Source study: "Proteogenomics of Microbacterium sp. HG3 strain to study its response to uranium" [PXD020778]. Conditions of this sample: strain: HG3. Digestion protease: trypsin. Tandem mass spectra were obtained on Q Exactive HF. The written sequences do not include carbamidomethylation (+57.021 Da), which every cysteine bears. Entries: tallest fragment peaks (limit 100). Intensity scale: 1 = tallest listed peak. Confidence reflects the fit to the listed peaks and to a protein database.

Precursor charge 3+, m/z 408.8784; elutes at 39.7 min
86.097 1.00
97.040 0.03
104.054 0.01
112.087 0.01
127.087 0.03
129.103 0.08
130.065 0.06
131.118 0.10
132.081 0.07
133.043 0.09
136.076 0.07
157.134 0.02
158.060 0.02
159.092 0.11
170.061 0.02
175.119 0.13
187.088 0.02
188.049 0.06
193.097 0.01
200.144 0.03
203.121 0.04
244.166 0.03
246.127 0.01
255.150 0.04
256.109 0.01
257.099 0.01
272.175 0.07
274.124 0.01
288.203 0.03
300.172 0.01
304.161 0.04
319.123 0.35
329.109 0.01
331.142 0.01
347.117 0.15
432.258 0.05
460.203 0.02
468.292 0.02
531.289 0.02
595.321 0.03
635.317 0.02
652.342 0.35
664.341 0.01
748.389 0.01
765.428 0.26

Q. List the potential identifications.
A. ICWLGYKER
Est. probability: 0.99
Other possibilities: none

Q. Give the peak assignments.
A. {"86.097": "L/I immonium", "112.087": "R-17 immonium", "133.043": "C(cam) immonium", "136.076": "Y immonium", "159.092": "W immonium", "175.119": "y1", "246.127": "a2", "256.109": "b2-18", "272.175": "internal-WL-28", "274.124": "b2", "300.172": "internal-WL", "304.161": "y2", "319.123": "internal-CW-28", "347.117": "internal-CW", "432.258": "y3", "460.203": "b3", "595.321": "y4", "635.317": "y5-17", "652.342": "y5", "765.428": "y6"}

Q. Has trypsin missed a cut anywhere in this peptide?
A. 1, namely after K7.

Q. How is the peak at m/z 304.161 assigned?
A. m/z 304.161 is identified as y2, representing the last 2 residues (ER), charge 1+.

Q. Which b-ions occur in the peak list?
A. b2 and b3.

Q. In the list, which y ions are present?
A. y1, y2, y3, y4, y5 and y6.